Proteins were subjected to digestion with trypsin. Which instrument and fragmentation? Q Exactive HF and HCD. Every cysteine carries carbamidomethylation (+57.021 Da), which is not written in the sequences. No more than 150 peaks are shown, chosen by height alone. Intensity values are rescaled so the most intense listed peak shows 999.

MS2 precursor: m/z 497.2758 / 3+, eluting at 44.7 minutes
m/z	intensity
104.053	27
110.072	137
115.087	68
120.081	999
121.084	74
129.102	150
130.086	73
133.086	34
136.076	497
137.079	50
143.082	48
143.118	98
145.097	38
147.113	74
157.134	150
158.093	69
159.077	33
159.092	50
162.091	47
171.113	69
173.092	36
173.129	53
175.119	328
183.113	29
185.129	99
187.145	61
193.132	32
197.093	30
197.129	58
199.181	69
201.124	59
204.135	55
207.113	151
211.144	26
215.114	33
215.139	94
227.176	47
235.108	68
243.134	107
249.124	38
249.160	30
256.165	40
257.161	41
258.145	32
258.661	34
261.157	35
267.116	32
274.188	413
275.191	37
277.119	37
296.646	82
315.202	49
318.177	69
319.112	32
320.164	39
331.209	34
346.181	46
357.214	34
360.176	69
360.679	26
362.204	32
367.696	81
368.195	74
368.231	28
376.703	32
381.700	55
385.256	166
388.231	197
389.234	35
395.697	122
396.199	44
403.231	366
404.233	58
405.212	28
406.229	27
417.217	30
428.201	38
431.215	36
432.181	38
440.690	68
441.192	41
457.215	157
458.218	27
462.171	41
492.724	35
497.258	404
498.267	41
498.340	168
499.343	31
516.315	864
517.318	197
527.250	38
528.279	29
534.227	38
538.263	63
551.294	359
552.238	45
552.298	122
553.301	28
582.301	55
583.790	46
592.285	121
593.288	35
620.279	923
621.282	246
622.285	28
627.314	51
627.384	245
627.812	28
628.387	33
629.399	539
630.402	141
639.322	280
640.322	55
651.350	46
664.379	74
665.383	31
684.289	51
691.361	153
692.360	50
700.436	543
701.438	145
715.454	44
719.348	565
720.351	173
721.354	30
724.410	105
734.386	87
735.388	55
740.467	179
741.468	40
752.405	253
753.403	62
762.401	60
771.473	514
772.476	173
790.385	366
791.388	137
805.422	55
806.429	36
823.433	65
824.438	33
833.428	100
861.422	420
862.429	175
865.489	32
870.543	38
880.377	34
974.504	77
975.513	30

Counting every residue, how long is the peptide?
Number of residues: 13.

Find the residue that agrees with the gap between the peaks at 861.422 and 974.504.
Difference 113.082, in line with leucine or isoleucine (L/I) (residue mass 113.084).

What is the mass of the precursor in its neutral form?
M = (m/z − 1.00728) × 3 = 1488.806 Da.

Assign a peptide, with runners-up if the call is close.
NRDAYVAALLEVR (99%)

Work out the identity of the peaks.
y1 175.12, y2 274.19, y3 403.23, y4 516.32, y4 2+ 258.66, y5 629.40, y5 2+ 315.20, y6 700.44, y7 771.47, y8 870.54, b4 457.22, b5 620.28, b6 719.35, b6 2+ 360.18, b7 790.39, b7 2+ 395.70, b8 861.42, b8 2+ 431.22, b9 974.50, y1-NH3 158.09, y2-NH3 257.16, a5 592.29, a8 833.43, internal-AA-CO 115.09, internal-AA 143.08, internal-VA-CO 143.12, internal-AL-CO 157.13, internal-VA 171.11, internal-AL 185.13, internal-LL-CO 199.18, internal-AY-CO 207.11, internal-LE-CO 215.14, internal-LL 227.18, internal-AY 235.11, internal-LE 243.13, internal-AAL 256.17, internal-AYVA 405.21, Y immonium 136.08, Y immonium isotope 137.08, y2 isotope 275.19, b6 2+ isotope 360.68, b7 2+ isotope 396.20, y3 isotope 404.23, b4 isotope 458.22, y4 isotope 517.32, a5 isotope 593.29, b5 isotope 621.28, b5 2nd isotope 622.29, y5 isotope 630.40, y6 isotope 701.44, b6 isotope 720.35, b6 2nd isotope 721.35, y7 isotope 772.48, b7 isotope 791.39, b8 isotope 862.43, b9 isotope 975.51
Apparently also in the isolation window: ARPAADGILELPLR, charge 3, m/z 497.96; its peaks: y3 385.26, y4 498.34, b6 582.30, y5 627.38, b7 639.32, y6 740.47, b8 752.41, b9 865.49